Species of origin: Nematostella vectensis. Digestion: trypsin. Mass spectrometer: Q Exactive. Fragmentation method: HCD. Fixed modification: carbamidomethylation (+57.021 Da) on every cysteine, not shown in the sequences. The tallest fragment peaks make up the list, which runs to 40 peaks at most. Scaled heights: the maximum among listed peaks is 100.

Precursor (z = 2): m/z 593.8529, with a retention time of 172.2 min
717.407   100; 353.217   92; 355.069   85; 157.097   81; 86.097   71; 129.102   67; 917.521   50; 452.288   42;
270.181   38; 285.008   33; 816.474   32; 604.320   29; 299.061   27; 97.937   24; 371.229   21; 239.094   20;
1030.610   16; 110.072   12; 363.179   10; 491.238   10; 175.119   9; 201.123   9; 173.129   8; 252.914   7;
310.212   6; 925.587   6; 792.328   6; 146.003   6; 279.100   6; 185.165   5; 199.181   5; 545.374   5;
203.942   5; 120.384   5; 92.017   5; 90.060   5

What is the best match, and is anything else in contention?
(carb)-ILTVIIQGMR, probability 0.90

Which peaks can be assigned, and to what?
175.12 = y1; 363.18 = y3; 491.24 = y4; 604.32 = y5; 717.41 = y6; 816.47 = y7; 917.52 = y8; 1030.61 = y9; 157.10 = b1; 270.18 = b2; 371.23 = b3; 353.22 = b3-H2O; 452.29 = b4-H2O; 129.10 = a1; 173.13 = internal-TV-CO; 201.12 = internal-TV; 86.10 = L/I immonium

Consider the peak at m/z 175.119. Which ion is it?
m/z 175.119 is assigned as y1, that is, the last residue (R), charge 1+.

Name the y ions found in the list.
y1, y3, y4, y5, y6, y7, y8 and y9.

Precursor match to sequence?
The theoretical value, m/z 593.8525, yields a relative error of +0.7 ppm.

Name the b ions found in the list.
b1, b2 and b3.